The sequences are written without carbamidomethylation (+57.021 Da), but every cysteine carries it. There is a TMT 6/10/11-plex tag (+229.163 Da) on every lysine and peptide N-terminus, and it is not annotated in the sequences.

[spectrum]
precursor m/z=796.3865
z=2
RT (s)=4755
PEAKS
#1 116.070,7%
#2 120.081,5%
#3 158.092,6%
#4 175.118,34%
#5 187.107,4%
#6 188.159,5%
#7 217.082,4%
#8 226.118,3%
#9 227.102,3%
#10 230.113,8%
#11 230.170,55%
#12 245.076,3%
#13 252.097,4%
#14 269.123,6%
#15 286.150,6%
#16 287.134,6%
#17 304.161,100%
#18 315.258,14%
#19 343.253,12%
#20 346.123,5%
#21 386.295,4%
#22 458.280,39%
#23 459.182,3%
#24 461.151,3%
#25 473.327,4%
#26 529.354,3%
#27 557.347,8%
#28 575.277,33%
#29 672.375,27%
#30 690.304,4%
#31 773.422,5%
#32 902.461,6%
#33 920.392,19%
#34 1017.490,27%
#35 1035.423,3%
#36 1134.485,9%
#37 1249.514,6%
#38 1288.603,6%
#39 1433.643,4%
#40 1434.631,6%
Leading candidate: IDVDTEDVGDER, 99%
Formula: C62[13C]4H107N16[15N]O28
Calculated monoisotopic mass: 1590.7576 Da
Backbone bonds with an ion: 9 of 11
From protein: Tudor and KH domain-containing protein (TDRKH, Q9Y2W6)
Residues: 86-97
Peaks accounted for: 158.092 is y1-NH3 | 175.118 is y1 | 217.082 is int(DT) | 230.170 is tag ion | 245.076 is int(ED) | 286.150 is y2-H2O | 287.134 is y2-NH3 | 304.161 is y2 | 315.258 is a1 | 343.253 is b1 | 346.123 is int(DTE) | 458.280 is b2 | 459.182 is y4-NH3 | 461.151 is int(DTED) | 529.354 is a3 | 557.347 is b3 | 575.277 is y5 | 672.375 is b4 | 690.304 is y6 | 773.422 is b5 | 902.461 is b6 | 920.392 is y8 | 1017.490 is b7 | 1035.423 is y9 | 1134.485 is y10 | 1249.514 is y11 | 1288.603 is b10

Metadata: Source organism: Homo sapiens. Sample details: strain: MIA PaCa-2; material: cells. Proteolytic enzyme: trypsin. The experiment used Q Exactive as its mass spectrometer.